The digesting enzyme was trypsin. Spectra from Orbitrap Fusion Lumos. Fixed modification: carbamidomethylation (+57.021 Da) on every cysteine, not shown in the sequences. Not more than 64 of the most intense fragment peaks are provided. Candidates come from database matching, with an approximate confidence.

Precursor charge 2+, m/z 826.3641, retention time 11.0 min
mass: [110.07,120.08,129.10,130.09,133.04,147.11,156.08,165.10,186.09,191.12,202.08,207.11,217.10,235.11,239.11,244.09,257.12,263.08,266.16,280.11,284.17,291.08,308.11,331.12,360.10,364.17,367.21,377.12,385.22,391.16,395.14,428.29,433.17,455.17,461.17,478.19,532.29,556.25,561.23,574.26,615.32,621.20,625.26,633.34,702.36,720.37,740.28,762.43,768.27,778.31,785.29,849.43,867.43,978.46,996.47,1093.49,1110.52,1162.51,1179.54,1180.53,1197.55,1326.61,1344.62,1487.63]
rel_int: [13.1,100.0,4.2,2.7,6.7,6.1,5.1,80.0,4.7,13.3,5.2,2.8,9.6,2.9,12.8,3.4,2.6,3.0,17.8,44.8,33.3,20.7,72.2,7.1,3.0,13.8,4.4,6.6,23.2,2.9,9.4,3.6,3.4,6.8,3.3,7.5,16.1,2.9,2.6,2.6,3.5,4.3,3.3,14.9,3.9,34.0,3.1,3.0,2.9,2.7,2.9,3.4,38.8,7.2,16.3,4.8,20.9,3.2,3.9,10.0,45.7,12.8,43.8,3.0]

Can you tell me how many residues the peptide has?
13 amino acid residues.

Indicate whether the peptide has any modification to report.
None.

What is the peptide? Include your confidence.
FCFSNEFSTFTHK
Conf.: near certain, 99%

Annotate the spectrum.
147.11 y1
284.17 y2
385.22 y3
532.29 y4
633.34 y5
720.37 y6
867.43 y7
996.47 y8
1110.52 y9
1197.55 y10
1344.62 y11
308.11 b2
455.17 b3
785.29 b6
129.10 y1-18
130.09 y1-17
266.16 y2-18
367.21 y3-18
615.32 y5-18
702.36 y6-18
849.43 y7-18
978.46 y8-18
1093.49 y9-17
1179.54 y10-18
1180.53 y10-17
1326.61 y11-18
280.11 a2
202.08 int(SN)
239.11 int(TH)
244.09 int(NE)
331.12 int(SNE)
377.12 int(CFS-18)
391.16 int(NEF)
395.14 int(CFS)
478.19 int(FSNE)
110.07 imm(H)
120.08 imm(F)
133.04 imm(C(cam))

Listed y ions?
y1, y2, y3, y4, y5, y6, y7, y8, y9, y10 and y11.

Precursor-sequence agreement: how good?
The error is 0.0 ppm relative to the theoretical m/z of 826.3641.

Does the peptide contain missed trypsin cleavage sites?
Zero.